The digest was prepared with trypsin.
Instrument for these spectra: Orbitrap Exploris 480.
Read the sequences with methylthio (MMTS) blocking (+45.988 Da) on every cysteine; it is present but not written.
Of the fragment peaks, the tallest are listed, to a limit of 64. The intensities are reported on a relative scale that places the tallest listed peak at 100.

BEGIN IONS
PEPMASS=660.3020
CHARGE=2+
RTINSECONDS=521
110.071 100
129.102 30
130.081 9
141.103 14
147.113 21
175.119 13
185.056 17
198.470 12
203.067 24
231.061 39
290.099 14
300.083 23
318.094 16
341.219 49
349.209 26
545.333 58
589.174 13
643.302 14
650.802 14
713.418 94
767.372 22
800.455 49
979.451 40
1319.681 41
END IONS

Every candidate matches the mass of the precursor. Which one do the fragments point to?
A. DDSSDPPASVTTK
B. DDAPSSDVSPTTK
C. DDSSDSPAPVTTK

C, which is DDSSDSPAPVTTK. Matched b and y ions: 5 for A, 3 for B and 7 for C.

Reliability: almost certain
Ion assignments: 713.42 is y7, 545.33 is y5, 800.46 is y8, 231.06 is b2, 129.10 is y1-H2O, 349.21 is y3, 203.07 is a2, 300.08 is b3-H2O, 147.11 is y1, 318.09 is b3, 290.10 is a3, 589.17 is b6-H2O